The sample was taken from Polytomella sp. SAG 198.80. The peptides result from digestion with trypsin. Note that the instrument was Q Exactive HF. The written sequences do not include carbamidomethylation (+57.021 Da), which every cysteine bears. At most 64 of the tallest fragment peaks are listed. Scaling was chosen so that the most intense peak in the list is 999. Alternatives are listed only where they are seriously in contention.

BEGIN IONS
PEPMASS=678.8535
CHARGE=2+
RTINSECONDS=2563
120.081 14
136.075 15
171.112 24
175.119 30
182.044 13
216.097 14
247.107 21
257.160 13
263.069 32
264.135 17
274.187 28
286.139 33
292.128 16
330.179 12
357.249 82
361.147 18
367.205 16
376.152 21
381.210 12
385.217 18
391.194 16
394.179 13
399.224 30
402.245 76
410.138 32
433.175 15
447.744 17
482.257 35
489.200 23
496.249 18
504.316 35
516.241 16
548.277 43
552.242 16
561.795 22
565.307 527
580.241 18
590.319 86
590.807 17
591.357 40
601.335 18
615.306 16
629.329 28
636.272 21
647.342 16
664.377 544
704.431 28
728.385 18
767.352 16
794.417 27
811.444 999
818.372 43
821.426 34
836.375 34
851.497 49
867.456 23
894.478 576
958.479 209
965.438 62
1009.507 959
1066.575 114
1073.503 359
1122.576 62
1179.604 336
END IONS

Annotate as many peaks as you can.
175.119 [y(1)+], 274.187 [y(2)+], 402.245 [y(3)+], 565.307 [y(4)+], 664.377 [y(5)+], 811.444 [y(6)+], 958.479 [y(7)+], 1073.503 [y(8)+], 171.112 [b(2)+], 399.224 [b(4)+], 257.160 [y(2)-NH3+], 385.217 [y(3)-NH3+], 548.277 [y(4)-NH3+], 794.417 [y(6)-NH3+], 894.478 [y(7)-CH4SO+], 1009.507 [y(8)-CH4SO+], 1179.604 [y(10)-CH4SO+], 381.210 [b(4)-H2O+], 482.257 [b(5)-CH4SO+], 629.329 [b(6)-CH4SO+], 263.069 [int DM[Oxidation]], 286.139 [int GLD], 376.152 [int LDM[Oxidation]], 391.194 [int VYQ], 394.179 [int M[Oxidation]FV], 410.138 [int DM[Oxidation]F], 433.175 [int GLDM[Oxidation]], 120.081 [F immonium], 136.075 [Y immonium]

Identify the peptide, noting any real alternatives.
LGLDM[Oxidation]FVYQVR (99%)
Further peaks fit a co-eluting peptide: QYSQFISFPIK (2+), giving 292.128 [b(2)+], 357.249 [y(3)+], 504.316 [y(4)+], 704.431 [y(6)+], 851.497 [y(7)+]